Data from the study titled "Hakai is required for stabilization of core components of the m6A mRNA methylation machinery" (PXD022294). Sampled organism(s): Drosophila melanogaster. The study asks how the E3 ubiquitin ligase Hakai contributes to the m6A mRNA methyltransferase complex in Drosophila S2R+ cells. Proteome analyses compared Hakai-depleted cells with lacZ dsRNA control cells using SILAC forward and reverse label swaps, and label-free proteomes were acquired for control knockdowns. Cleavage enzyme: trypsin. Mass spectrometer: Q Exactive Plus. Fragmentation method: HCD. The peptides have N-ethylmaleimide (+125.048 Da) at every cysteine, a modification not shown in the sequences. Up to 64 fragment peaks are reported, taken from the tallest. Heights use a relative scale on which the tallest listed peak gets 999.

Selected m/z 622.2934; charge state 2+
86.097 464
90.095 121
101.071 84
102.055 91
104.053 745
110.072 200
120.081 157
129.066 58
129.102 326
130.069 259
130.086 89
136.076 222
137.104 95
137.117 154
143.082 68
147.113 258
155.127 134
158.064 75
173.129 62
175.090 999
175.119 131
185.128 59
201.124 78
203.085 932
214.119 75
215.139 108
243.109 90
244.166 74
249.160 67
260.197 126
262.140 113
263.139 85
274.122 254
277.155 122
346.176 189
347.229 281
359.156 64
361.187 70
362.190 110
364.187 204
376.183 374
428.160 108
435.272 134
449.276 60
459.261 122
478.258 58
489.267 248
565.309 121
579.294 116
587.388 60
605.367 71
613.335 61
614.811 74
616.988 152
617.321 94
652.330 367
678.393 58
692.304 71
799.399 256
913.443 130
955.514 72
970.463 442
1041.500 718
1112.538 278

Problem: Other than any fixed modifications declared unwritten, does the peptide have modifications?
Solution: None to report.

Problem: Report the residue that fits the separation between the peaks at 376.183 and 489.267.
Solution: Spacing 113.084 -> leucine or isoleucine (L/I), residue mass 113.084.

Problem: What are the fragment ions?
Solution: 86.097 immonium L/I; 101.071 int(AG-CO); 104.053 immonium M; 120.081 immonium F; 129.066 int(AG); 129.102 y1-H2O; 130.086 y1-NH3; 136.076 immonium Y; 143.082 int(AA); 147.113 y1; 175.090 a2; 203.085 b2; 243.109 int(AGN); 249.160 int(YI-CO); 262.140 y2; 274.122 b3; 277.155 int(YI); 359.156 y3-NH3; 376.183 y3; 428.160 b5-NH3; 489.267 y4; 652.330 y5; 799.399 y6; 913.443 y7; 970.463 y8; 1041.500 y9; 1112.538 y10

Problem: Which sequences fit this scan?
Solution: MAAGNFYINDK, very strong

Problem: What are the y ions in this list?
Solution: y1, y2, y3, y4, y5, y6, y7, y8, y9 and y10.

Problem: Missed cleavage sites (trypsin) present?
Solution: None present.

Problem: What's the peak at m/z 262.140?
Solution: The signal at m/z 262.140 is annotated y2: the last 2 residues (DK), charge 1+.